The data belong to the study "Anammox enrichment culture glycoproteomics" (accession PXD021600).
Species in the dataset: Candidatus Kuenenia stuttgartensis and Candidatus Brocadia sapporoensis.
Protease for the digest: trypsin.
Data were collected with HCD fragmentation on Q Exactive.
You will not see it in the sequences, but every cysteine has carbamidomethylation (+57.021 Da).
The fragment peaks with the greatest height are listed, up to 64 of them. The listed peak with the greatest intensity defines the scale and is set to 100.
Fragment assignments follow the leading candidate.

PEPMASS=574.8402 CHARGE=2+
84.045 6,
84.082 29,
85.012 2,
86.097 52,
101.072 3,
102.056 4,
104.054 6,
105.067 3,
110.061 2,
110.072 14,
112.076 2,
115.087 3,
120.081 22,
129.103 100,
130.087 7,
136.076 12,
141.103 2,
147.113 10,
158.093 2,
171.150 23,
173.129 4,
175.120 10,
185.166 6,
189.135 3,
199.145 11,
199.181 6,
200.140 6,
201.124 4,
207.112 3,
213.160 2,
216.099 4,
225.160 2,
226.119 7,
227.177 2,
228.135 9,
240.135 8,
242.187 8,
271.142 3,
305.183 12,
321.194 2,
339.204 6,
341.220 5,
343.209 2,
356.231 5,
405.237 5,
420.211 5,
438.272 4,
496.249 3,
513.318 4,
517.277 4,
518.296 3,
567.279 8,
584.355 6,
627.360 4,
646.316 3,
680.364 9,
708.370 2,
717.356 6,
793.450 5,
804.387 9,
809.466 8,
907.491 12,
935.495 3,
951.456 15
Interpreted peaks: 147.113 is y1 +K, 305.183 is y3 +GT, 420.211 is y4 +N(deam), 567.279 is y5 +F, 680.364 is y6 +I, 793.450 is y7 +I, 907.491 is y8 +N, 518.296 is y9^2 +K, 242.187 is b2 +LK, 356.231 is b3 +N, 129.103 is y1-H2O, 130.087 is y1-NH3, 225.160 is b2-NH3, 339.204 is b3-NH3, 341.220 is internal-NII, 84.082 is imm(K-NH3), 86.097 is imm(L/I), 120.081 is imm(F)
Peptide call: LKNIIFN(deam)GTK
Est. probability: 99%
Runners-up: -
PTMs: deamidation on N7
Error: +5.0 ppm
Cleavages seen: 8 of 9
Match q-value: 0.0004
Protein: Strongly similar to cd1 nitrite reductase NirS (nirS, Q1Q4F5)
Location: 158-167
Precursor neutral mass: 1147.666 Da